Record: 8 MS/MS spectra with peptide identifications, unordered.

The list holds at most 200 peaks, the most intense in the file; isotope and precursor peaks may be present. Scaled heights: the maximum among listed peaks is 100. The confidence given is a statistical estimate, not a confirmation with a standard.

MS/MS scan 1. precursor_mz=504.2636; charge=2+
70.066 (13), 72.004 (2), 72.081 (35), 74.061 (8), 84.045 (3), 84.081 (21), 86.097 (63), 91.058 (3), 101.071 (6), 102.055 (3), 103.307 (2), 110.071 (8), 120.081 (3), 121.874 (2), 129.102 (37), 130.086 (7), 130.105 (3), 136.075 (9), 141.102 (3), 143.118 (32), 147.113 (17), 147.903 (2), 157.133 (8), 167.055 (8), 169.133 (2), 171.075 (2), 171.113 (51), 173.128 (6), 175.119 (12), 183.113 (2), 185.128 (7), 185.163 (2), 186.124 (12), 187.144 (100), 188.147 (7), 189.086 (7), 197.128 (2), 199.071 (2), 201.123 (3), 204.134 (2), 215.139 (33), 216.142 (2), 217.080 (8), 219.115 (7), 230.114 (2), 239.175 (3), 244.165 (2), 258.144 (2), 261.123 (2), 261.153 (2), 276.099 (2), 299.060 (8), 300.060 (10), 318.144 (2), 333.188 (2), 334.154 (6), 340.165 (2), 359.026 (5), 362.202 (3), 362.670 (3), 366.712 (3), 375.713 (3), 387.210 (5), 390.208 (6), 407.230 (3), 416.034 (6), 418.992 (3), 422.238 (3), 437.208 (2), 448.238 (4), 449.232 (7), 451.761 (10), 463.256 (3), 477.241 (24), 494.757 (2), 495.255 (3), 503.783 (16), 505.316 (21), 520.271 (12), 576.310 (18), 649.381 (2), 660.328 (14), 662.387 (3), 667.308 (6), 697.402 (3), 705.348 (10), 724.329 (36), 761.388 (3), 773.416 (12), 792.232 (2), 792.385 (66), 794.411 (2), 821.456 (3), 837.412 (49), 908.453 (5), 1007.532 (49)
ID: VALGM[Oxidation]ASTGGK (0.99)
Elemental formula: C41H74N12O15S
Mass error: +0.9 ppm
Explained intensity: 43%
Measured neutral mass: 1006.513 Da
Stretches of unproven order: none
Interpreted peaks:
* 86.097 = L/I immonium
* 171.113 = b2
* 837.412 = y9
* 129.102 = y1-H2O
* 724.329 = y8
* 72.081 = V immonium
* 143.118 = a2
* 84.081 = K-NH3 immonium
* 147.113 = y1
* 660.328 = y8-CH4SO
* 186.124 = y2-H2O
* 520.271 = y6
* 773.416 = y9-CH4SO
* 74.061 = T immonium
* 449.232 = y5
* 130.086 = y1-NH3
* 667.308 = y7
* 334.154 = y7²⁺
* 908.453 = y10
* 362.202 = y4
* 495.255 = precursor-H2O²⁺
* 362.670 = y8²⁺
* 130.105 = y1-H2O iso1
* 261.153 = y3
* 276.099 = internal-GM[Oxidation]A
* 204.134 = y2

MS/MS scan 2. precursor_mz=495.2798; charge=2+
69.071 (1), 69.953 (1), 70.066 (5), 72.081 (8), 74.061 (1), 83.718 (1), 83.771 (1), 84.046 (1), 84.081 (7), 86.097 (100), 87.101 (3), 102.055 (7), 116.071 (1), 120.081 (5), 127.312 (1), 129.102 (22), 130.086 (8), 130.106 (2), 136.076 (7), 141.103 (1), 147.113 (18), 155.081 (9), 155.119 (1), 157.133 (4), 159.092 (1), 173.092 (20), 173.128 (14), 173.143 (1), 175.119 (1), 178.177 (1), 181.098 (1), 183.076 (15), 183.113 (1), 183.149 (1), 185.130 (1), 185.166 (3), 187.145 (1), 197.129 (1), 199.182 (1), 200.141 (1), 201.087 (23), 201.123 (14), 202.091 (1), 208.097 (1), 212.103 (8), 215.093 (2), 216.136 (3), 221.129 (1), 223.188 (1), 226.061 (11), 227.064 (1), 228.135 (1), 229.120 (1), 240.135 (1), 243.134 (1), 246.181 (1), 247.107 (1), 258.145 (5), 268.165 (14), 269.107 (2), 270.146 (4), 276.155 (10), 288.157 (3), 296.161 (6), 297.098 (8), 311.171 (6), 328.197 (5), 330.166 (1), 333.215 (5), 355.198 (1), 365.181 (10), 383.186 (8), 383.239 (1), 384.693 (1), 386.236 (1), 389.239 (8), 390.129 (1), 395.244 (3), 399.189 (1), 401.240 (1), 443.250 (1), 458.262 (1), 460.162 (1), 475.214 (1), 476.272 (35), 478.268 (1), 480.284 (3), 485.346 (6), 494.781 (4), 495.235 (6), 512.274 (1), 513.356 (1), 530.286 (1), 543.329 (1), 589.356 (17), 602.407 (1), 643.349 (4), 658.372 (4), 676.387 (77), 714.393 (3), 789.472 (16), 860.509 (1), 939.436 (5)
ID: EAISLSLEK (0.99)
Elemental formula: C43H76N10O16
Mass error: +1.0 ppm
Explained intensity: 71%
Measured neutral mass: 988.545 Da
Stretches of unproven order: none
Interpreted peaks:
* 86.097 = L/I immonium
* 676.387 = y6
* 476.272 = y4
* 201.087 = b2
* 129.102 = y1-H2O
* 173.092 = a2
* 147.113 = y1
* 589.356 = y5
* 789.472 = y7
* 183.076 = b2-H2O
* 201.123 = internal-IS
* 173.128 = internal-IS-CO
* 276.155 = y2
* 389.239 = y3
* 130.086 = y1-NH3
* 102.055 = a1
* 84.081 = K-NH3 immonium
* 296.161 = b3-H2O
* 258.145 = y2-H2O
* 157.133 = internal-AI-CO
* 658.372 = y6-H2O
* 270.146 = internal-SLS-H2O
* 87.101 = L/I immonium iso1
* 395.244 = y7²⁺
* 288.157 = internal-SLS
* 130.106 = y1-H2O iso1
* 401.240 = internal-ISLS
* 84.046 = E-H2O immonium
* 330.166 = internal-SLE
* 183.113 = internal-IS-H2O
* 458.262 = y4-H2O
* 185.130 = internal-AI
* 202.091 = b2 iso1
* 243.134 = internal-LE
* 860.509 = y8
* 386.236 = y7-H2O²⁺
* 443.250 = internal-LSLE

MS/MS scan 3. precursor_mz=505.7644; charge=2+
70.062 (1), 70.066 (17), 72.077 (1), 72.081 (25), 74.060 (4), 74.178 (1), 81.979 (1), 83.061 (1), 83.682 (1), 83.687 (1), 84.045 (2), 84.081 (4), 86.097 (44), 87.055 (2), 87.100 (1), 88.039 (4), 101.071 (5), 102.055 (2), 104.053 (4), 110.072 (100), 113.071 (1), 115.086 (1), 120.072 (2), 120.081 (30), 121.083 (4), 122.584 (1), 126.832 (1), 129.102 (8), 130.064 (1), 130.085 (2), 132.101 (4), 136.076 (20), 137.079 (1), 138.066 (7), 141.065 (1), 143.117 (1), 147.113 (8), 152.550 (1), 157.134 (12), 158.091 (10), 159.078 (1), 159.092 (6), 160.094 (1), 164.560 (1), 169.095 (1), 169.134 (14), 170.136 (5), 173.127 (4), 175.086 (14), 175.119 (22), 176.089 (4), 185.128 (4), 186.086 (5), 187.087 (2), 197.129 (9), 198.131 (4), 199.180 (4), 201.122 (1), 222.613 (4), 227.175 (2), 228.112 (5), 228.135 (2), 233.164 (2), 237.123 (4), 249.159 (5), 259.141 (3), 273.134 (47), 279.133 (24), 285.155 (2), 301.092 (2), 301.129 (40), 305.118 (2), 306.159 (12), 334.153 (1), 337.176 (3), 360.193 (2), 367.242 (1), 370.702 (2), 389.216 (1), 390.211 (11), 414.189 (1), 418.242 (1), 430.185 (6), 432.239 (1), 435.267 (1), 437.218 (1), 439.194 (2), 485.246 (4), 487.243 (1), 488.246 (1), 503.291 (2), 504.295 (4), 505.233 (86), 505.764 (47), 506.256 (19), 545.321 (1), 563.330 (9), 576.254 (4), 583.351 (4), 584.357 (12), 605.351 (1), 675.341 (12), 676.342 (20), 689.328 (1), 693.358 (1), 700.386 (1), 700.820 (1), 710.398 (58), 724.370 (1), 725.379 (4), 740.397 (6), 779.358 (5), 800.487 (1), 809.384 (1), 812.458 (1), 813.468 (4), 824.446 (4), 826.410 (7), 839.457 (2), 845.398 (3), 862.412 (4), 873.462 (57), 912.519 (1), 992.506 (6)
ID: HYFQLFR (0.99)
Elemental formula: C50H67N13O10
Mass error: +0.9 ppm
Explained intensity: 50%
Measured neutral mass: 1009.514 Da
Stretches of unproven order: L5-F6
Interpreted peaks:
* 110.072 = H immonium
* 710.398 = y5
* 873.462 = y6
* 505.764 = precursor²⁺
* 273.134 = a2
* 86.097 = L/I immonium
* 301.129 = b2
* 120.081 = F immonium
* 175.119 = y1
* 136.076 = Y immonium
* 158.091 = y1-NH3
* 563.330 = y4
* 430.185 = b3-H2O
* 101.071 = Q immonium
* 121.083 = F immonium iso1
* 576.254 = b4
* 439.194 = internal-YFQ
* 84.045 = Q-NH3 immonium
* 389.216 = internal-FQL
* 87.100 = L/I immonium iso1
* 418.242 = y3-NH3
* 545.321 = y4-H2O
* 435.267 = y3
* 137.079 = Y immonium iso1

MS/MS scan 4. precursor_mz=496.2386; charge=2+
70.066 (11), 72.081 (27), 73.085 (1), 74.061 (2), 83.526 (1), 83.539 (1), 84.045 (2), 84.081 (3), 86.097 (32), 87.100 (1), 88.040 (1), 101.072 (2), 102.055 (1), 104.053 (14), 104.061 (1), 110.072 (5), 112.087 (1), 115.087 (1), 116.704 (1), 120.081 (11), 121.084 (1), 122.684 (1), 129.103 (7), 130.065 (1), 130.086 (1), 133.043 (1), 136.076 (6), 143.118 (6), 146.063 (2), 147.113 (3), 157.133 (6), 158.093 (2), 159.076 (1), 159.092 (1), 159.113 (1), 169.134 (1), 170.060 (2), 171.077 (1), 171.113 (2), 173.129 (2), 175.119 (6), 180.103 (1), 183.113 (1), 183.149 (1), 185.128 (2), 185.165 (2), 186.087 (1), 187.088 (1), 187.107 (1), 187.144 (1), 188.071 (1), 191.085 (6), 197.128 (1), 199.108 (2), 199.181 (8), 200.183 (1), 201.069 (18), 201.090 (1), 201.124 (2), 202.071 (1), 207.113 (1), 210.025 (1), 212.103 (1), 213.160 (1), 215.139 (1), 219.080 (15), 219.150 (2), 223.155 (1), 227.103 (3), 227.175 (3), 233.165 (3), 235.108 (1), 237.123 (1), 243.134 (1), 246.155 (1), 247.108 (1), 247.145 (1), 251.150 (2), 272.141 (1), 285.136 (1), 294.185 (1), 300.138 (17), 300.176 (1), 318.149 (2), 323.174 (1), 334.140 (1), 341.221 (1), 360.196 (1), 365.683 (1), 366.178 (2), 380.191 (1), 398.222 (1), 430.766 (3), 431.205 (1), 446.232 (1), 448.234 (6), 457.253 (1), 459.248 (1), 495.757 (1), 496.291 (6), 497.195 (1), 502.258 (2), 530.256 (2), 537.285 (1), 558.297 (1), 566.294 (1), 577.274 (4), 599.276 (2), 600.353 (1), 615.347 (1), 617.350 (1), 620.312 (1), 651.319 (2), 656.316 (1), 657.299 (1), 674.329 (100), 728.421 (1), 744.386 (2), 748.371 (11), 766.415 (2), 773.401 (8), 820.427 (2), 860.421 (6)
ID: MSVPELC[Carbamidomethyl]R (0.99)
Elemental formula: C40H70N12O13S2
Mass error: -0.0 ppm
Explained intensity: 65%
Measured neutral mass: 990.463 Da
Stretches of unproven order: L6-C7
Interpreted peaks:
* 674.329 = y5
* 86.097 = L/I immonium
* 72.081 = V immonium
* 201.069 = b2-H2O
* 300.138 = b3-H2O
* 219.080 = b2
* 104.053 = M immonium
* 70.066 = P immonium
* 773.401 = y6
* 175.119 = y1
* 860.421 = y7
* 448.234 = y3
* 191.085 = a2
* 577.274 = y4
* 227.103 = internal-PE
* 84.045 = E-H2O immonium
* 199.108 = internal-PE-CO
* 318.149 = b3
* 158.093 = y1-NH3
* 657.299 = y5-NH3
* 87.100 = L/I immonium iso1
* 102.055 = E immonium
* 73.085 = V immonium iso1
* 197.128 = internal-VP
* 112.087 = R-NH3 immonium
* 243.134 = internal-EL
* 159.113 = internal-SV-CO
* 215.139 = internal-EL-CO
* 169.134 = internal-VP-CO
* 187.107 = internal-SV
* 202.071 = b2-H2O iso1
* 656.316 = y5-H2O
* 431.205 = y3-NH3
* 133.043 = C(cam) immonium

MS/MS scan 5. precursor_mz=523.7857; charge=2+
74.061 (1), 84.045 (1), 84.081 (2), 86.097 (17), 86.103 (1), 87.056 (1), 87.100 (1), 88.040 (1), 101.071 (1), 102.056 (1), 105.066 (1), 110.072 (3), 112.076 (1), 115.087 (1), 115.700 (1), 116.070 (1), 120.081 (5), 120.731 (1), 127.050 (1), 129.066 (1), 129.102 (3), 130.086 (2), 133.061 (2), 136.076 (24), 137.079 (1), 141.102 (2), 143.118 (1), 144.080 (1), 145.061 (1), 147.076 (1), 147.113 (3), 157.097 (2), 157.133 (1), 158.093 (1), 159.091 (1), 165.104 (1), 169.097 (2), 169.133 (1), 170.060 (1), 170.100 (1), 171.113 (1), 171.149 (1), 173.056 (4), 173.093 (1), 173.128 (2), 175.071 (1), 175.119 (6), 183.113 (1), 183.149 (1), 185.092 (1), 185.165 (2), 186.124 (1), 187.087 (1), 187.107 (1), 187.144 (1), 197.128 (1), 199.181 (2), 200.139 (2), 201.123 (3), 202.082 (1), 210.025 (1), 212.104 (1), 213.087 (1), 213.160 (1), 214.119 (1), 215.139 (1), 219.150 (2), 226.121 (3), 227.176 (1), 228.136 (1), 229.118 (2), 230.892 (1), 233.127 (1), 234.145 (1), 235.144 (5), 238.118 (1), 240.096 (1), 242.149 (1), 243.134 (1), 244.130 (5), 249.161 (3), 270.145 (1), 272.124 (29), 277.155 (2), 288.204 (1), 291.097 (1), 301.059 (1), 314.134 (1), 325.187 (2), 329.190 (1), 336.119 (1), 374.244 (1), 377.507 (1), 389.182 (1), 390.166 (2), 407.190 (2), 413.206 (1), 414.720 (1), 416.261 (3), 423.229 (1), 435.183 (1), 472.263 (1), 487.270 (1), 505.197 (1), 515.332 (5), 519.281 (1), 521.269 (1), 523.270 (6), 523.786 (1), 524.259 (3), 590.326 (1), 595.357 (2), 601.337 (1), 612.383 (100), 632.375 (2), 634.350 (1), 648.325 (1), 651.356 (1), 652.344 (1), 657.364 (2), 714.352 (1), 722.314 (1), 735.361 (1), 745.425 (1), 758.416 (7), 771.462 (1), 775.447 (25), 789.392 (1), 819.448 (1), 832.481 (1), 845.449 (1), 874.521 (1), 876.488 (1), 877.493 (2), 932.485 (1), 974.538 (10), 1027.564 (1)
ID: GDVYPVQLR (0.99)
Elemental formula: C47H75N13O14
Mass error: +1.1 ppm
Explained intensity: 65%
Measured neutral mass: 1045.557 Da
Stretches of unproven order: G1-D2
Interpreted peaks:
* 612.383 = y5
* 272.124 = b3
* 775.447 = y6
* 136.076 = Y immonium
* 86.097 = L/I immonium
* 758.416 = y6-NH3
* 175.119 = y1
* 244.130 = a3
* 515.332 = y4
* 173.056 = b2
* 416.261 = y3
* 407.190 = a4
* 595.357 = y5-NH3
* 325.187 = internal-PVQ
* 200.139 = internal-VQ-CO
* 169.133 = internal-PV-CO
* 874.521 = y7
* 101.071 = Q immonium
* 288.204 = y2
* 523.786 = precursor²⁺
* 197.128 = internal-PV
* 87.100 = L/I immonium iso1
* 145.061 = a2
* 137.079 = Y immonium iso1
* 88.040 = D immonium
* 84.045 = Q-NH3 immonium
* 228.136 = internal-VQ
* 435.183 = b4
* 242.149 = internal-QL
* 158.093 = y1-NH3

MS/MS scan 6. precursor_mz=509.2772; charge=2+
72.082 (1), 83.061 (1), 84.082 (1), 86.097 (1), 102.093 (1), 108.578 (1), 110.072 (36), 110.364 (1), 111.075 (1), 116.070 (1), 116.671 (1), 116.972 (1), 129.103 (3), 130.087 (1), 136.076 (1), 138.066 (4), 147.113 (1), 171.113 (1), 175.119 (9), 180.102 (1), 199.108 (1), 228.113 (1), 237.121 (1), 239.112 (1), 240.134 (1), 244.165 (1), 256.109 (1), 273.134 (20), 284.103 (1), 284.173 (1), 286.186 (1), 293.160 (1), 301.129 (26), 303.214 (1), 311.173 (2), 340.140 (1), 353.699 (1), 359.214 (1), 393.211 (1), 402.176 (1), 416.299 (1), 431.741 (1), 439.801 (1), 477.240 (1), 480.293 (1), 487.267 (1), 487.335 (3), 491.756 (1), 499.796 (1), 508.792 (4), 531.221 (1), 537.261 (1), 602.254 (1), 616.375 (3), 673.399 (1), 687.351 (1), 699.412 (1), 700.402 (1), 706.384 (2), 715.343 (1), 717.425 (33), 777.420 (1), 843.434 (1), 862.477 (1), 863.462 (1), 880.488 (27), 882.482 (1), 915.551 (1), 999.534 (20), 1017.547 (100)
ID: HYTEAIKR (0.99)
Elemental formula: C45H72N14O13
Mass error: -0.5 ppm
Explained intensity: 84%
Measured neutral mass: 1016.540 Da
Stretches of unproven order: none
Interpreted peaks:
* 1017.547 = precursor
* 110.072 = H immonium
* 717.425 = y6
* 880.488 = y7
* 301.129 = b2
* 273.134 = a2
* 175.119 = y1
* 616.375 = y5
* 487.335 = y4
* 699.412 = y6-H2O
* 715.343 = b6
* 402.176 = b3
* 111.075 = H immonium iso1
* 136.076 = Y immonium
* 862.477 = y7-H2O
* 416.299 = y3
* 602.254 = b5
* 531.221 = b4
* 700.402 = y6-NH3
* 84.082 = K-NH3 immonium
* 286.186 = y2-NH3
* 843.434 = b7
* 863.462 = y7-NH3
* 303.214 = y2
* 86.097 = L/I immonium
* 431.741 = y7-H2O²⁺
* 687.351 = a6
* 359.214 = y6²⁺

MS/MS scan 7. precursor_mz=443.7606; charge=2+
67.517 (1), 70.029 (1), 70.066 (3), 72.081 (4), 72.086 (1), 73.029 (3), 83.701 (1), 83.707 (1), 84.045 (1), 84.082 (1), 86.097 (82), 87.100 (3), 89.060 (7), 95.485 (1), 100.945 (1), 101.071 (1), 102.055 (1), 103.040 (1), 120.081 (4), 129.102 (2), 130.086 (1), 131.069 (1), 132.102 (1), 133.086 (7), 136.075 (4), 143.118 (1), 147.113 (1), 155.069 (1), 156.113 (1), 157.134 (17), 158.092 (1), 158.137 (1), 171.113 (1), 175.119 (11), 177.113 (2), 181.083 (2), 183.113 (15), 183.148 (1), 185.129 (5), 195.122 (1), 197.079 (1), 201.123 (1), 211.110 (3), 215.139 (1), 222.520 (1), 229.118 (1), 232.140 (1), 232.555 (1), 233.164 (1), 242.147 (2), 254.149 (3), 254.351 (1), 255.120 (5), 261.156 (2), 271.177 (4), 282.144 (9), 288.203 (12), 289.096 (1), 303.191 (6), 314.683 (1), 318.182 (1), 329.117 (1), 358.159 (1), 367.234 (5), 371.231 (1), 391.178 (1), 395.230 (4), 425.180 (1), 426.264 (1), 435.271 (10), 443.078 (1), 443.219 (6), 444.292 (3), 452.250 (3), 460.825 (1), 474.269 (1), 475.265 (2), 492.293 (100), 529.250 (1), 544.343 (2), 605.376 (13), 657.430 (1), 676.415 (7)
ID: [Gln->pyro-Glu]-QVALGFIR (0.99)
Elemental formula: C42H67N11O10
Mass error: -0.7 ppm
Explained intensity: 82%
Measured neutral mass: 885.507 Da
Stretches of unproven order: Q1-V2
Interpreted peaks:
* 492.293 = y4
* 86.097 = L/I immonium
* 157.134 = internal-AL-CO
* 183.113 = a2
* 605.376 = y5
* 288.203 = y2
* 175.119 = y1
* 435.271 = y3
* 282.144 = b3
* 676.415 = y6
* 303.191 = y5²⁺
* 185.129 = internal-AL
* 367.234 = a4
* 72.081 = V immonium
* 271.177 = y2-NH3
* 395.230 = b4
* 120.081 = F immonium
* 211.110 = b2
* 254.149 = a3
* 452.250 = b5
* 87.100 = L/I immonium iso1
* 475.265 = y4-NH3
* 242.147 = internal-ALG
* 101.071 = Q immonium
* 318.182 = internal-LGF
* 143.118 = internal-VA-CO
* 84.045 = a1
* 158.092 = y1-NH3
* 171.113 = internal-VA
* 158.137 = internal-AL-CO iso1

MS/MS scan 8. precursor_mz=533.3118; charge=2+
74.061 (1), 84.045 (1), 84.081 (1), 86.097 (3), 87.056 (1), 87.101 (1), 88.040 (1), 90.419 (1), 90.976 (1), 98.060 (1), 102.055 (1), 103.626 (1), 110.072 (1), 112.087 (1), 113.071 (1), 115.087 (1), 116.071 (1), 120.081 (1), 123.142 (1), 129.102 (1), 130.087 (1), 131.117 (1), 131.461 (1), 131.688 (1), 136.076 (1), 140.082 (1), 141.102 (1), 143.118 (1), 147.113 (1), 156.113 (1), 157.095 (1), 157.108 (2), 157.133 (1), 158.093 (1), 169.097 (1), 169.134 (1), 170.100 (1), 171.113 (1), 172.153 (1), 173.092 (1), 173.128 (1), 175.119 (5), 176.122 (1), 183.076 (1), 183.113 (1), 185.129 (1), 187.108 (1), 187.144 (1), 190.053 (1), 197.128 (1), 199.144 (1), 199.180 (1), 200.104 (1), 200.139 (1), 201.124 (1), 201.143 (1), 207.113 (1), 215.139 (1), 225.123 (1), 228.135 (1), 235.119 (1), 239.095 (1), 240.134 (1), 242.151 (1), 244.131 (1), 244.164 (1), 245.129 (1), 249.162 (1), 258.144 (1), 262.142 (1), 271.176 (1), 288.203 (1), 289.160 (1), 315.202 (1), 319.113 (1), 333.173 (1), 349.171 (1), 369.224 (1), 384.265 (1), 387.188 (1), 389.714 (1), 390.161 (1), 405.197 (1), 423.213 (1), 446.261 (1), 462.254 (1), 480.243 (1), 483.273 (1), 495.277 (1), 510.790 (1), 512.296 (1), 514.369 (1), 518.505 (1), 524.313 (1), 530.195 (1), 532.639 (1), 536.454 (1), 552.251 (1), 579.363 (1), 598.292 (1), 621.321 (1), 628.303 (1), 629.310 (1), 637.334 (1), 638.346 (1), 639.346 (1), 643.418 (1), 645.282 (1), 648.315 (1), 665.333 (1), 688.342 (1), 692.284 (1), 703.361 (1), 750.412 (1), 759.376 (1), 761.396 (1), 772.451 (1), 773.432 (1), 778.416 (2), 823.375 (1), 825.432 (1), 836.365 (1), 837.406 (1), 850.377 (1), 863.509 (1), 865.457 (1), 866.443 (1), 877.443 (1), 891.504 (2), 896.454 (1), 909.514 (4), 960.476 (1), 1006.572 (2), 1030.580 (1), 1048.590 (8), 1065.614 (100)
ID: RHEELLLR (0.90)
Elemental formula: C46H80N16O13
Mass error: -0.0 ppm
Explained intensity: 77%
Measured neutral mass: 1064.609 Da
Stretches of unproven order: none
Interpreted peaks:
* 1065.614 = precursor
* 175.119 = y1
* 909.514 = y7
* 86.097 = L/I immonium
* 891.504 = b7
* 157.108 = y1-H2O
* 778.416 = b6
* 665.333 = b5
* 524.313 = precursor-H2O²⁺
* 552.251 = b4
* 110.072 = H immonium
* 271.176 = y2-NH3
* 643.418 = y5
* 514.369 = y4
* 863.509 = a7
* 772.451 = y6
* 389.714 = b6²⁺
* 112.087 = R-NH3 immonium
* 333.173 = b5²⁺
* 158.093 = y1-NH3
* 423.213 = b3
* 446.261 = b7²⁺
* 761.396 = b6-NH3
* 102.055 = E immonium
* 84.045 = E-H2O immonium
* 288.203 = y2
* 384.265 = y3-NH3
* 648.315 = b5-NH3
* 405.197 = b3-H2O
* 176.122 = y1 iso1
* 87.101 = L/I immonium iso1

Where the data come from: The biological source of the sample is Arabidopsis thaliana. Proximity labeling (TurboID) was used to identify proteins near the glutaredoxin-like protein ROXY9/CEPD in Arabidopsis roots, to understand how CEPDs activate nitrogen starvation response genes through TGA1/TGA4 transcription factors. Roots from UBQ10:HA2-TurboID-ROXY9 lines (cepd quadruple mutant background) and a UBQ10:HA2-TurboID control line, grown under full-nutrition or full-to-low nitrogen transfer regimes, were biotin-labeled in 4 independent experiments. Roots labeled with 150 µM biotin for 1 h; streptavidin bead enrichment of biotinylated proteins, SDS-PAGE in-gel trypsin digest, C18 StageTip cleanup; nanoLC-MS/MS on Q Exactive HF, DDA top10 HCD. The protein sample was treated with trypsin for digestion. The mass spectrometer was Q Exactive HF. Note that fragments of known charge are reported as if singly charged.